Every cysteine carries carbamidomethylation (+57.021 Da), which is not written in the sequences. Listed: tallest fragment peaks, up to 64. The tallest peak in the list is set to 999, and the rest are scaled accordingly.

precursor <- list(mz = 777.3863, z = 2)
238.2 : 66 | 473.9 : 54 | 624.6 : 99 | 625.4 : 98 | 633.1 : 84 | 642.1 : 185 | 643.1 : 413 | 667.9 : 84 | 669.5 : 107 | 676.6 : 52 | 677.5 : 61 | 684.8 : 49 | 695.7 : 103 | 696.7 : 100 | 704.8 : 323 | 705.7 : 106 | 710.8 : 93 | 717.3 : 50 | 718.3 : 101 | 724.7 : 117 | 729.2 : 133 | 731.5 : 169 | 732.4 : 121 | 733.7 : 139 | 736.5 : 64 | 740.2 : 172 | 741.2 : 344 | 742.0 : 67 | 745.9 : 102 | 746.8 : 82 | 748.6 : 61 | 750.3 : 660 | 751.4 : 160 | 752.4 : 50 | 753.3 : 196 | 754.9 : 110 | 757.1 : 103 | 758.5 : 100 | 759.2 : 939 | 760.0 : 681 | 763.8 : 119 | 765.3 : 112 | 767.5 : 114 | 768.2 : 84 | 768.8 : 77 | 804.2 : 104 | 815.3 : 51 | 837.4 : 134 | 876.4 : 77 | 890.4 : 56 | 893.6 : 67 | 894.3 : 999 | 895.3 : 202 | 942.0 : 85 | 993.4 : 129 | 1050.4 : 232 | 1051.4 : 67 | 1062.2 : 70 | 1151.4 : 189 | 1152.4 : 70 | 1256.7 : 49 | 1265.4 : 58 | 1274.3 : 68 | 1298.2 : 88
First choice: NSSNTGVGSPSNTIGR[Label:13C(6)]
Conf.: high, 99%
Molecular formula: C54[13C]6H102N22O26; Calculated mass: 1552.7537 Da; From protein: CLIP-associating protein 1 (Clasp1, Q80TV8); Position in protein: 1080-1095; Order not shown by the fragments: N1-S2, P10-I14, G15-R16
Marked peaks:
238.2 : 66 (y2) | 473.9 : 54 (unknown) | 624.6 : 99 (unknown) | 625.4 : 98 (unknown) | 633.1 : 84 (unknown) | 642.1 : 185 (b7-H2O) | 643.1 : 413 (b7-NH3) | 667.9 : 84 (unknown) | 669.5 : 107 (unknown) | 676.6 : 52 (y14++) | 677.5 : 61 (unknown) | 684.8 : 49 (unknown) | 695.7 : 103 (unknown) | 696.7 : 100 (unknown) | 704.8 : 323 (unknown) | 705.7 : 106 (unknown) | 710.8 : 93 (unknown) | 717.3 : 50 (b8) | 718.3 : 101 (unknown) | 724.7 : 117 (unknown) | 729.2 : 133 (unknown) | 731.5 : 169 (unknown) | 732.4 : 121 (unknown) | 733.7 : 139 (unknown) | 736.5 : 64 (unknown) | 740.2 : 172 (unknown) | 741.2 : 344 (unknown) | 742.0 : 67 (unknown) | 745.9 : 102 (unknown) | 746.8 : 82 (unknown) | 748.6 : 61 (unknown) | 750.3 : 660 (y7) | 751.4 : 160 (y7 isotope) | 752.4 : 50 (unknown) | 753.3 : 196 (unknown) | 754.9 : 110 (unknown) | 757.1 : 103 (unknown) | 758.5 : 100 (unknown) | 759.2 : 939 (unknown) | 760.0 : 681 (unknown) | 763.8 : 119 (unknown) | 765.3 : 112 (unknown) | 767.5 : 114 (unknown) | 768.2 : 84 (parent-H2O++) | 768.8 : 77 (unknown) | 804.2 : 104 (b9) | 815.3 : 51 (unknown) | 837.4 : 134 (y8) | 876.4 : 77 (y9-H2O) | 890.4 : 56 (unknown) | 893.6 : 67 (unknown) | 894.3 : 999 (y9) | 895.3 : 202 (y9 isotope) | 942.0 : 85 (unknown) | 993.4 : 129 (y10) | 1050.4 : 232 (y11) | 1051.4 : 67 (y11 isotope) | 1062.2 : 70 (unknown) | 1151.4 : 189 (y12) | 1152.4 : 70 (y12 isotope) | 1256.7 : 49 (unknown) | 1265.4 : 58 (y13) | 1274.3 : 68 (unknown) | 1298.2 : 88 (unknown)

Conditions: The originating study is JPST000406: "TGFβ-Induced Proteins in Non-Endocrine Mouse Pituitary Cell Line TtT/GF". Species: Mus musculus. Experimental condition: strain: TtT/GF; material: cultured cells; silac mix: vehicle (light) and TGFβ (heavy); fraction: fraction 19. Proteins were proteolysed with trypsin. MS instrument: LTQ Orbitrap. MS2 resolution: low (0.5 m/z tolerance).